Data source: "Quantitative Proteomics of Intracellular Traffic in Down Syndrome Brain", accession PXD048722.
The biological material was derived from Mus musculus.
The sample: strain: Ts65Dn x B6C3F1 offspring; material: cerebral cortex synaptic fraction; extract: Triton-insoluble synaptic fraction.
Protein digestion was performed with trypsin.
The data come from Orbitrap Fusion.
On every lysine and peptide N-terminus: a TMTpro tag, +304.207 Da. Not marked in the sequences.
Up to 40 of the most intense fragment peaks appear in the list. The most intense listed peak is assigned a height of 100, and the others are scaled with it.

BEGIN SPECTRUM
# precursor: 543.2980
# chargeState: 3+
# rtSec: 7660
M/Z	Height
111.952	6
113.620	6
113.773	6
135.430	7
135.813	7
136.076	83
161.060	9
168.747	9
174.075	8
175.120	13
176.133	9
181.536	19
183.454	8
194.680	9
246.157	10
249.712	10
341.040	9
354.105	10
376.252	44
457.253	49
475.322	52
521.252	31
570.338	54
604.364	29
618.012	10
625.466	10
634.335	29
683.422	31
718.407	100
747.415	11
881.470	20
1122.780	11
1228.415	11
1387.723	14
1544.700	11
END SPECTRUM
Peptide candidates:
1. AVENYLIQM(+15.99)AR	secure, 99%
PTMs: oxidation on M9 | Molecular formula: C65[13C]7H119N17[15N]2O21S | Calculated monoisotopic mass: 1626.8724 Da | Error: -0.2 ppm | Backbone bonds with an ion: 9 of 10 | Taxon: Mus musculus | Observed mass: 1626.872 Da
Identified fragments: y1 175.120, y2 246.157, y4 521.252, y5 634.335, y6 747.415, b1 376.252, b2 475.322, b3 604.364, b4 718.407, b5 881.470, y4-CH4SO 457.253, y5-CH4SO 570.338, y6-CH4SO 683.422, Y immonium 136.076